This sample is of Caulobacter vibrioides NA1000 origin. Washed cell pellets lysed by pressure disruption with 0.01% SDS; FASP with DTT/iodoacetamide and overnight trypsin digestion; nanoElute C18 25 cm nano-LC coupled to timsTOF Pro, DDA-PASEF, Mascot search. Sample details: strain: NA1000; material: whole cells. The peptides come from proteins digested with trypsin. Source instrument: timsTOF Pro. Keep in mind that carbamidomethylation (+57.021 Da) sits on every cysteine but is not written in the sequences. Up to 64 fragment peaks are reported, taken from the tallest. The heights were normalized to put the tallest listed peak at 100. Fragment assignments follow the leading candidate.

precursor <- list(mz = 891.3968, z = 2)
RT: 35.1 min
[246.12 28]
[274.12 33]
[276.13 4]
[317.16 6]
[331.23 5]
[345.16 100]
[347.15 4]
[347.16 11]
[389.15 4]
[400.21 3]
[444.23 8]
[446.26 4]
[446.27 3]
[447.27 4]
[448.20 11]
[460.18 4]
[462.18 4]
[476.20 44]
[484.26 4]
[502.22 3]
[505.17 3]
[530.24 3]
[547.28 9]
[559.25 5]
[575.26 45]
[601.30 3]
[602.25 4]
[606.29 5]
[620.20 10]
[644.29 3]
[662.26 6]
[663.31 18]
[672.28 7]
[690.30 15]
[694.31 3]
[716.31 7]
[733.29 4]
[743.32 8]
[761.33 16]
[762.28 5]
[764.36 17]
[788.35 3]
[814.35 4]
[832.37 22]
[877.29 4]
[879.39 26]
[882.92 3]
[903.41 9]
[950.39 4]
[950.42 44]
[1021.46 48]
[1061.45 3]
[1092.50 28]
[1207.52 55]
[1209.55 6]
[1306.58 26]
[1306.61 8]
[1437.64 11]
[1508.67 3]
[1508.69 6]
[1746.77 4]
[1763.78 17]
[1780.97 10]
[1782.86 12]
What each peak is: 331.23 = y3 +AIK, 446.26 = y4 +D, 606.29 = y5 +C, 663.31 = y6 +G, 764.36 = y7 +T, 879.39 = y8 +D, 950.42 = y9 +A, 1021.46 = y10 +A, 1092.50 = y11 +A, 1207.52 = y12 +D, 1306.61 = y13 +V, 1437.64 = y14 +M, 1508.67 = y15 +A, 274.12 = b2 +CL, 345.16 = b3 +A, 476.20 = b4 +M, 575.26 = b5 +V, 690.30 = b6 +D, 761.33 = b7 +A, 832.37 = b8 +A, 903.41 = b9 +A, 672.28 = b6-H2O, 743.32 = b7-H2O, 814.35 = b8-H2O, 246.12 = a2, 317.16 = a3, 448.20 = a4, 460.18 = internal-CDAI
Proposed peptide: CLAMVDAAADTGCDAIK - 99%
Mods: only the fixed ones; Cleavages seen: 13 of 16; Measured neutral mass: 1780.779 Da